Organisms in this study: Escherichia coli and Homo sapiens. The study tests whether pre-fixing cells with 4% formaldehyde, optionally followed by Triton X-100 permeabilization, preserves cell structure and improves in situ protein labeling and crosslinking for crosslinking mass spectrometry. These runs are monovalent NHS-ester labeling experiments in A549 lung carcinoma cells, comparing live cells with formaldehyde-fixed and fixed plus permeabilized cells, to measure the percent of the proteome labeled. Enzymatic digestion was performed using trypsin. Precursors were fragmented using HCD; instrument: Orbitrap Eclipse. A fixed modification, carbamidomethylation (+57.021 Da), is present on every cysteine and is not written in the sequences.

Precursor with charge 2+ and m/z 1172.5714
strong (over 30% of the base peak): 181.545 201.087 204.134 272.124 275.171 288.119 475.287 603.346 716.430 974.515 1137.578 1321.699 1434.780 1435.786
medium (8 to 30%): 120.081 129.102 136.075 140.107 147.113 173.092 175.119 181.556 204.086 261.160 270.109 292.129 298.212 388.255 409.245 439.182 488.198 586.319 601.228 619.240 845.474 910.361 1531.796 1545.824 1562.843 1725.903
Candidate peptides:
* AEAESMYQIK(prop)YEELQSLAGK - 90%
Calculated mass: 2343.1304 Da
Mass error: -0.9 ppm
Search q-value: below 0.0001
Stretches of unproven order: A1-E2, E4-S5
Peaks accounted for: 1321.699: y11, 1137.578: y10, 201.087: b2, 275.171: y3, 475.287: y5, 1435.786: y12 isotope, 204.134: y2, 1434.780: y12, 272.124: b3, 974.515: y9, 603.346: y6, 716.430: y7, 288.119: int AES, 292.129: int YQ, 129.102: y1-H2O, 1562.843: y13, 136.075: Imm-Y, 1725.903: y14, 845.474: y8, 619.240: b6, 270.109: int AES-H2O, 1545.824: y13-NH3, 586.319: y6-NH3, 601.228: b6-H2O, 388.255: y4, 147.113: y1, 298.212: int IK(prop), 173.092: a2, 488.198: b5, 910.361: b8